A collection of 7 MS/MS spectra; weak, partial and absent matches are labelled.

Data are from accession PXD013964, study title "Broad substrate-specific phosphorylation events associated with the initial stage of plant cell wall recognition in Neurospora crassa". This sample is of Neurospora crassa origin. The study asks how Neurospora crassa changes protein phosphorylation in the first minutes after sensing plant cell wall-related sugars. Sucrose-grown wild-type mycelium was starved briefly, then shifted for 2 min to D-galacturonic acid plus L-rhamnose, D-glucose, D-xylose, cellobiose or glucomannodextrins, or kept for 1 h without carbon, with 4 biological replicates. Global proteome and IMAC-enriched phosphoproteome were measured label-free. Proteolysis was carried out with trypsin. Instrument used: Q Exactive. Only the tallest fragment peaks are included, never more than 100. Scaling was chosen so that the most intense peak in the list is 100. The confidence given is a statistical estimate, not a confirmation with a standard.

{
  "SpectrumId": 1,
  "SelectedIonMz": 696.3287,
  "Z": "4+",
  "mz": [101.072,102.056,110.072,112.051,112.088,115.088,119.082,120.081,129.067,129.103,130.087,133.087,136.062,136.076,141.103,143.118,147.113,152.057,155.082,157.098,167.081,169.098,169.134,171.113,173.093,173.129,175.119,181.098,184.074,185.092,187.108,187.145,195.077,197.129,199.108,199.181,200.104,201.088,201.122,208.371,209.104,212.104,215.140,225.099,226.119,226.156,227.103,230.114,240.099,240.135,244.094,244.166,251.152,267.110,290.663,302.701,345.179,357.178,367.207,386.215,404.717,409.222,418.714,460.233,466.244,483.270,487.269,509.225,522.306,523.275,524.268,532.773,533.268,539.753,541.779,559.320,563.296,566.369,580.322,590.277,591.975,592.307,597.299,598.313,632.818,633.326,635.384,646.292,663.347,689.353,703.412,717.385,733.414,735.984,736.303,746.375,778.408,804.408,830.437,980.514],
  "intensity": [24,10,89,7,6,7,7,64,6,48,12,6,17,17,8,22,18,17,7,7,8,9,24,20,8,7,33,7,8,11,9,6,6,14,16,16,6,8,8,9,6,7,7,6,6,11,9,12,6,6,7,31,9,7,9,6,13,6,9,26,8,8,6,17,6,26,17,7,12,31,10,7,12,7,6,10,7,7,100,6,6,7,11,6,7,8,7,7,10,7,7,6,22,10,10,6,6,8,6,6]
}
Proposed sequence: TQRHPS(+79.97)FTQQAIQDLM(+15.99)SHPPPNR
Confidence in the match: 95%
Peak annotations: 101.072 immonium Q, 110.072 immonium H, 112.088 immonium R-NH3, 120.081 immonium F, 175.119 y1, 212.104 b2-H2O, 230.114 b2, 290.663 y5++, 345.179 b6-H3PO4++, 357.178 internal IQD, 386.215 b3, 418.714 b7-H3PO4++, 466.244 y4-NH3, 483.270 y4, 509.225 b8-H2O++, 523.275 b4, 532.773 y9++, 533.268 b9-H3PO4++, 563.296 y5-NH3, 580.322 y5, 590.277 y10++, 597.299 b10-H3PO4++, 632.818 b11-H3PO4++, 646.292 b10++, 689.353 b6-H3PO4, 717.385 y6, 746.375 y13++, 804.408 y7

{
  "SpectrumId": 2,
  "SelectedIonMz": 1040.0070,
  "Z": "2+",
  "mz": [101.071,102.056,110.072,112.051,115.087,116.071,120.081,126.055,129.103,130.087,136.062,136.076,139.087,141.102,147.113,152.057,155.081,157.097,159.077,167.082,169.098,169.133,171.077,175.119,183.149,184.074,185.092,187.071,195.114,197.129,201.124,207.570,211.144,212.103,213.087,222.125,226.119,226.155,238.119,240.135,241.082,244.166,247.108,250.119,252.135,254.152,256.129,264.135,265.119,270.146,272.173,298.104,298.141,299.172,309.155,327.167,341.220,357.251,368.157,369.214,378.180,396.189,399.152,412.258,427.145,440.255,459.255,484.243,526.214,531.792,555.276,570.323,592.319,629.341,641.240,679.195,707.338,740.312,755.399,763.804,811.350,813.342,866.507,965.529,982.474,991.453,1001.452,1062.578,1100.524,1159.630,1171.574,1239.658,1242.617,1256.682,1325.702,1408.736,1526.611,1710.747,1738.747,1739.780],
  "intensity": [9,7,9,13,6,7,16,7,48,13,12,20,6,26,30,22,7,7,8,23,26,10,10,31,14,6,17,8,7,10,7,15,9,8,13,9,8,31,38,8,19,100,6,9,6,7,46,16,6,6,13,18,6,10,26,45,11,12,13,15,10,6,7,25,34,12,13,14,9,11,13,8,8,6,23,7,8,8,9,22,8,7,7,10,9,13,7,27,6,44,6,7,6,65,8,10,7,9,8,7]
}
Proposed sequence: APSAIDTS(+79.97)PPPPIYAQFAR
Confidence in the match: 85%
Peak annotations: 101.071 immonium Q, 120.081 immonium F, 136.076 immonium Y, 141.102 a2, 169.098 b2, 175.119 y1, 238.119 b3-H2O, 256.129 b3, 299.172 a4, 309.155 b4-H2O, 327.167 b4, 369.214 internal PSAI, 412.258 a5, 440.255 b5, 484.243 internal PSAID, 531.792 y9++, 555.276 b6, 592.319 y5, 965.529 y8, 1062.578 y9, 1159.630 y10, 1239.658 y11-NH3, 1256.682 y11, 1325.702 y12-H3PO4

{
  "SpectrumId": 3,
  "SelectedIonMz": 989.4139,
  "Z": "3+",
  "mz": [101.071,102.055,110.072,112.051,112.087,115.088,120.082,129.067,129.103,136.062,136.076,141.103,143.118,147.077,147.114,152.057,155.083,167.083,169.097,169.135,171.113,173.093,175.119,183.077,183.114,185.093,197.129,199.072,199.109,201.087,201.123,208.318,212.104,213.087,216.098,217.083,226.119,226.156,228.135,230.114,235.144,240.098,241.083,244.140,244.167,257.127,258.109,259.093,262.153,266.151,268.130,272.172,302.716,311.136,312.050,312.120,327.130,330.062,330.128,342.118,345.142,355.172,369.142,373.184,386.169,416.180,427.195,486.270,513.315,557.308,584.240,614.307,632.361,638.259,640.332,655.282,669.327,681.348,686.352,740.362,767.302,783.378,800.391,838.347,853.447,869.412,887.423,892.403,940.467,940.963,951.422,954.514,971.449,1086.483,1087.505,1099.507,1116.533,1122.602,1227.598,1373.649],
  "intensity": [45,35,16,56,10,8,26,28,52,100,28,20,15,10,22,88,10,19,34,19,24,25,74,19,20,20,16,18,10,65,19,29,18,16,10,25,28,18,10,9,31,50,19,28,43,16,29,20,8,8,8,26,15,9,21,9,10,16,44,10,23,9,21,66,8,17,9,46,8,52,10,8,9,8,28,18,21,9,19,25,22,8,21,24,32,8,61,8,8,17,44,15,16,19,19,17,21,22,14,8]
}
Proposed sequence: KNS(+79.97)DLEALSEQAEEQQTSNEALES(+79.97)R
Confidence in the match: 99%
Peak annotations: 101.071 immonium Q, 102.055 immonium E, 112.087 immonium R-NH3, 175.119 y1, 226.119 b2-NH3, 244.140 y2-H3PO4, 312.120 internal AEE-H2O, 327.130 internal SEQ-H2O, 330.128 internal AEE, 342.118 y2, 345.142 internal SEQ, 373.184 y3-H3PO4, 386.169 internal EQQ, 416.180 internal SEQA, 427.195 b4-H3PO4, 486.270 y4-H3PO4, 557.308 y5-H3PO4, 584.240 y4, 638.259 b5, 655.282 y5, 669.327 b6-H3PO4, 686.352 y6-H3PO4, 740.362 b7-H3PO4, 767.302 b6, 800.391 y7-H3PO4, 838.347 b7, 853.447 b8-H3PO4, 887.423 y8-H3PO4, 940.467 b9-H3PO4, 951.422 b8, 1116.533 y10-H3PO4, 1373.649 y12-H3PO4

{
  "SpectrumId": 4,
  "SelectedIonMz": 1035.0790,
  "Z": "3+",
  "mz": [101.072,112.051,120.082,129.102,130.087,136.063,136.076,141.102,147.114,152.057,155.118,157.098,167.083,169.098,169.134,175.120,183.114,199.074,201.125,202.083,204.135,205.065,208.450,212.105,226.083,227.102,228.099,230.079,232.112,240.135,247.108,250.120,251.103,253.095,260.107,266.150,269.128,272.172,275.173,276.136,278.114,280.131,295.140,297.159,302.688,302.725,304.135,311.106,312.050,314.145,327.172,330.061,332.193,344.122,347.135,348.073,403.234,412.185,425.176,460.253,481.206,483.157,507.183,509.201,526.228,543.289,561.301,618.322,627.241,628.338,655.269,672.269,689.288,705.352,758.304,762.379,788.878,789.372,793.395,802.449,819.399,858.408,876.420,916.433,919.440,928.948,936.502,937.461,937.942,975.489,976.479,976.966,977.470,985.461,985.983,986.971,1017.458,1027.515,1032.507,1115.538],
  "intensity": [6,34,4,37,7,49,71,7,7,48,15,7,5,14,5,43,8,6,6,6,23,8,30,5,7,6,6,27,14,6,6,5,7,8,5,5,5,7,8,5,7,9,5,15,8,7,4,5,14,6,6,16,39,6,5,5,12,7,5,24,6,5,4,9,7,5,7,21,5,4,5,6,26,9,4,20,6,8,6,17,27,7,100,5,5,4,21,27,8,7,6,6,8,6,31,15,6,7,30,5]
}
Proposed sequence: S(+79.97)INDNYSYNSSSAYDYM(+15.99)GVGGGSGTGAGAGK
Confidence in the match: 60%
Other possibilities: SINDNYS(+79.97)YNSSSAYDYM(+15.99)GVGGGSGTGAGAGK (10%); SINDNYSYNS(+79.97)SSAYDYM(+15.99)GVGGGSGTGAGAGK (10%); SINDNYSYNSSS(+79.97)AYDYM(+15.99)GVGGGSGTGAGAGK (5%)
Too few site-determining ions to place the modification firmly.
Peak annotations (first sequence): 129.102 y1-H2O, 130.087 y1-NH3, 136.076 immonium Y, 147.114 y1, 183.114 b2-H3PO4, 202.083 internal GGS, 204.135 y2, 253.095 a2, 275.173 y3, 297.159 b3-H3PO4, 304.135 internal M(+15.99)GV, 332.193 y4, 344.122 internal NDN, 403.234 y5, 412.185 b4-H3PO4, 460.253 y6, 483.157 internal DYM(+15.99)G, 507.183 internal NDNY, 526.228 b5-H3PO4, 543.289 y7-H2O, 561.301 y7, 618.322 y8, 689.288 b6-H3PO4, 705.352 y9, 762.379 y10, 819.399 y11, 858.408 y12-H2O, 876.420 y12, 975.489 y13, 1032.507 y14

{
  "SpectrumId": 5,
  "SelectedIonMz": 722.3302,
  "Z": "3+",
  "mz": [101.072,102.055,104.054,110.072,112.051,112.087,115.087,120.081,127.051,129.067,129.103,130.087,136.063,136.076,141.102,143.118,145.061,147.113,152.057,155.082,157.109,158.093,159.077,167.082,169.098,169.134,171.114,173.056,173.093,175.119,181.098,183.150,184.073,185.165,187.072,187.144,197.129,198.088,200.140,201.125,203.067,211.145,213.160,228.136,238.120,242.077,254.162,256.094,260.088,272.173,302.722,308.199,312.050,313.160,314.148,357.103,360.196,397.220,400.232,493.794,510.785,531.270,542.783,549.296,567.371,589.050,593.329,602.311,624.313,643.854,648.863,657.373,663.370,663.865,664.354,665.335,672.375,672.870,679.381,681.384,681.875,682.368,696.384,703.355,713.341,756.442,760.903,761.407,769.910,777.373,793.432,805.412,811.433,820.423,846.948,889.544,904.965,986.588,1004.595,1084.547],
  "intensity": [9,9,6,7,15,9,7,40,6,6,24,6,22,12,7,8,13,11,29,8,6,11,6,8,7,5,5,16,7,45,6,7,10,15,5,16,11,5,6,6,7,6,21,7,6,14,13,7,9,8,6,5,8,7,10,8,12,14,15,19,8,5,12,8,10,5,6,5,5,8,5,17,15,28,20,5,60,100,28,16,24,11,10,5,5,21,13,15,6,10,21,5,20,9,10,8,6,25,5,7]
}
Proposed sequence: DGSDATYATGRFS(+79.97)PTGVAGVR
Confidence in the match: 95%
Peak annotations: 112.087 immonium R-NH3, 120.081 immonium F, 136.076 immonium Y, 145.061 a2, 157.109 y1-H2O, 158.093 y1-NH3, 173.056 b2, 175.119 y1, 228.136 internal GVA, 242.077 b3-H2O, 260.088 b3, 357.103 b4-H2O, 593.329 y12-H3PO4++, 643.854 y13-H3PO4++, 679.381 y14-H3PO4++, 756.442 y8, 760.903 y15-H3PO4++, 761.407 y15-H3PO4++ M+1, 811.433 y16-H3PO4++, 846.948 y17-H3PO4++

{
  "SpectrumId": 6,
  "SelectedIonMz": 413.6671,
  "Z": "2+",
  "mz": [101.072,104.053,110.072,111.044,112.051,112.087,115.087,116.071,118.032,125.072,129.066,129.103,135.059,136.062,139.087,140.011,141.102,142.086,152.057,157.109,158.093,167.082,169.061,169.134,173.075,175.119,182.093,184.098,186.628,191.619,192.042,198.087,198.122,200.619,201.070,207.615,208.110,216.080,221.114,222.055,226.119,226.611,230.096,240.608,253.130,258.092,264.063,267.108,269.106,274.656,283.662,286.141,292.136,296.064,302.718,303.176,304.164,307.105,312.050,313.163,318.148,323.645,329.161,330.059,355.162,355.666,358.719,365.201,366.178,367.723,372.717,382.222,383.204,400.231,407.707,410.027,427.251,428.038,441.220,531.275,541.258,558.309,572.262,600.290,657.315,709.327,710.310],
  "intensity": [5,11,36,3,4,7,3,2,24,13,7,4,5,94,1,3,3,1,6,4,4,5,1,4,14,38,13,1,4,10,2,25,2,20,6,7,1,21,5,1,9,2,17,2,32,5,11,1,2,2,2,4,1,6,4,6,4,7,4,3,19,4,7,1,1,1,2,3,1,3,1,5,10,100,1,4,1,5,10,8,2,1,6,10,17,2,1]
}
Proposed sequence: AGS(+79.97)MPQR
Confidence in the match: 99%
Peak annotations: 101.072 a2, 104.053 immonium M, 112.087 immonium R-NH3, 129.066 b2, 157.109 y1-H2O, 158.093 y1-NH3, 175.119 y1, 198.087 b3-H3PO4, 296.064 b3, 303.176 y2, 329.161 y6-H3PO4++, 382.222 y3-H2O, 383.204 y3-NH3, 400.231 y3, 531.275 y4, 600.290 y5-H3PO4, 657.315 y6-H3PO4

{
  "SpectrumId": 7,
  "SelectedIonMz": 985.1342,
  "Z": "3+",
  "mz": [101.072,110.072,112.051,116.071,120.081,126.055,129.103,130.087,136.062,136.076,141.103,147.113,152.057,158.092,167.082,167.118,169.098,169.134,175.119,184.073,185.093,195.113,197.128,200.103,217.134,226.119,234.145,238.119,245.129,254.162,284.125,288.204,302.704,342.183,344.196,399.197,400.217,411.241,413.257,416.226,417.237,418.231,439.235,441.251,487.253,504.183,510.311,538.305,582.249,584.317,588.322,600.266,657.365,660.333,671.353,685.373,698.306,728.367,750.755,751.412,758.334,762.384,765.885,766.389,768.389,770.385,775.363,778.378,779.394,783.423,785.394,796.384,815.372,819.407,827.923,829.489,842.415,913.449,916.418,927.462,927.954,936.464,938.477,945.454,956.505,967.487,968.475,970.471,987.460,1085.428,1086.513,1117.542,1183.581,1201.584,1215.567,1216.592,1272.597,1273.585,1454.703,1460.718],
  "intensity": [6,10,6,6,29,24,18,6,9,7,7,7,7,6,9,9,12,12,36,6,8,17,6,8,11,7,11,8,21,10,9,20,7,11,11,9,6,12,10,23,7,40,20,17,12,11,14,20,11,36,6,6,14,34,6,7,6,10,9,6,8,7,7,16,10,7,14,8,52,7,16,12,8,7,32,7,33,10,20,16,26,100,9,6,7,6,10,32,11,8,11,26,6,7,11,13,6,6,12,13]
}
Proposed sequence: APS(+79.97)PAPGEGTGTPVPPPFVFGAGGGSPAPSGR
Confidence in the match: 90%
Other possibilities: APSPAPGEGTGT(+79.97)PVPPPFVFGAGGGSPAPSGR (5%)
Too few site-determining ions to place the modification firmly.
Peak annotations (first sequence): 120.081 immonium F, 141.103 a2, 158.092 y1-NH3, 169.098 b2, 175.119 y1, 200.103 y4-NH3++, 226.119 internal APG, 238.119 b3-H3PO4, 284.125 internal PGE, 342.183 internal PPF, 344.196 internal PFV, 399.197 y4-NH3, 416.226 y4, 439.235 internal PPPF, 441.251 internal PPFV, 487.253 y5, 504.183 b5, 538.305 internal PPPFV, 584.317 y6, 588.322 internal PPFVF, 671.353 y7, 685.373 internal PPPFVF, 728.367 y8, 770.385 y17-H2O++, 779.394 y17++, 785.394 y9, 819.407 y18-NH3++, 827.923 y18++, 842.415 y10, 913.449 y11, 967.487 y21-H2O++, 970.471 y12, 1085.428 b12-H2O, 1117.542 y13, 1201.584 b14-H3PO4, 1216.592 y14, 1460.718 y16